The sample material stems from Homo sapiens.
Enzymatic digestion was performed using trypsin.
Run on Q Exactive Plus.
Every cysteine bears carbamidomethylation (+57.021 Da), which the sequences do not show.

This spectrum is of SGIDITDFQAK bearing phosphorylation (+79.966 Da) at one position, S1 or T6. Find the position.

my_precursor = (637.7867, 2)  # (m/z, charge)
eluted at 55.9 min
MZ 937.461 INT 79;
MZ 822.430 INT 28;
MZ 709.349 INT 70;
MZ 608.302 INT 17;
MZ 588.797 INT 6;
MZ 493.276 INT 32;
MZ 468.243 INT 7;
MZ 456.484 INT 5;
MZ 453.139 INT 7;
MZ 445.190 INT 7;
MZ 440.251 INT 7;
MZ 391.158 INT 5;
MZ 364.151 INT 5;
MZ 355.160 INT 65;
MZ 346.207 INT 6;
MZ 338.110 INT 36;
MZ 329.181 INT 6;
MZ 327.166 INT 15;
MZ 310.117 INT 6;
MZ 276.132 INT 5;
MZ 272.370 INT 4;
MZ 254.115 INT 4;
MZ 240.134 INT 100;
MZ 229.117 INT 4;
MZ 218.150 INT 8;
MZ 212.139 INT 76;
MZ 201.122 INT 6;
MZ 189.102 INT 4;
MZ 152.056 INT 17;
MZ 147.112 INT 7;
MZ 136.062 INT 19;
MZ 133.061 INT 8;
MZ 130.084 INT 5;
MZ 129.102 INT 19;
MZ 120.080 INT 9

The modification is on S1: S(+79.97)GIDITDFQAK. Supporting ion data: b3+ at 338.110, y6+ at 709.349 and y8+ at 937.461. Fit: S1, not T6.

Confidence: firm
Peak labels: Imm-F = 120.08, y1-H2O+ = 129.10, y1-NH3+ = 130.08, y1+ = 147.11, y2-NH3+ = 201.12, y2+ = 218.15, internal ID = 229.12, b3-H3PO4+ = 240.13, internal FQ = 276.13, a3+ = 310.12, y3-NH3+ = 329.18, b3+ = 338.11, y3+ = 346.21, b4-H3PO4+ = 355.16, internal TDF = 364.15, internal DFQ = 391.16, internal DITD = 445.19, b4+ = 453.14, b5-H3PO4+ = 468.24, y4+ = 493.28, parent-H3PO4++ = 588.80, y5+ = 608.30, y6+ = 709.35, y7+ = 822.43, y8+ = 937.46